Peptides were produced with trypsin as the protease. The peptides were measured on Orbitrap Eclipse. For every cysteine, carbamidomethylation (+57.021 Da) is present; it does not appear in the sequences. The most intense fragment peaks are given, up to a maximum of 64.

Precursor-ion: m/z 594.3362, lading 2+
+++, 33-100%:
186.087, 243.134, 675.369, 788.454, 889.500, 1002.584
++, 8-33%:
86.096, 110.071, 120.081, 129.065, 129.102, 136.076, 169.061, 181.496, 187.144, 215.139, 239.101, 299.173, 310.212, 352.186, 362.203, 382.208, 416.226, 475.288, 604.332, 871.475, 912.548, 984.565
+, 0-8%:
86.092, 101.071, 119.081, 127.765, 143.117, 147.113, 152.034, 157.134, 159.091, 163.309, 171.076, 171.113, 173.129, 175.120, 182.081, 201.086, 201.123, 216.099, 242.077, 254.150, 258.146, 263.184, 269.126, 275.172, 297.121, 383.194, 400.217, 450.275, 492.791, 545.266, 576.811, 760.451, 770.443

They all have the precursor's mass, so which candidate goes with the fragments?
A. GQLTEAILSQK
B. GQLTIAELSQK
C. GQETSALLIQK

B, that is, GQLTIAELSQK. Matched b and y ions stand at 10 for A, 12 for B and 4 for C.

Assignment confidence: 0.99
Peak labels: {"147.11": "y1", "275.17": "y2", "362.20": "y3", "475.29": "y4", "604.33": "y5", "675.37": "y6", "788.45": "y7", "889.50": "y8", "1002.58": "y9", "186.09": "b2", "299.17": "b3", "400.22": "b4", "129.10": "y1-H2O", "258.15": "y2-NH3", "770.44": "y7-H2O", "492.79": "y9-H2O^2", "169.06": "b2-NH3", "382.21": "b4-H2O", "383.19": "b4-NH3", "173.13": "internal LS-CO", "187.14": "internal LT-CO", "201.09": "internal AE", "201.12": "internal LS", "215.14": "internal LT", "216.10": "internal SQ", "243.13": "internal EL", "86.10": "immonium L/I", "101.07": "immonium Q"}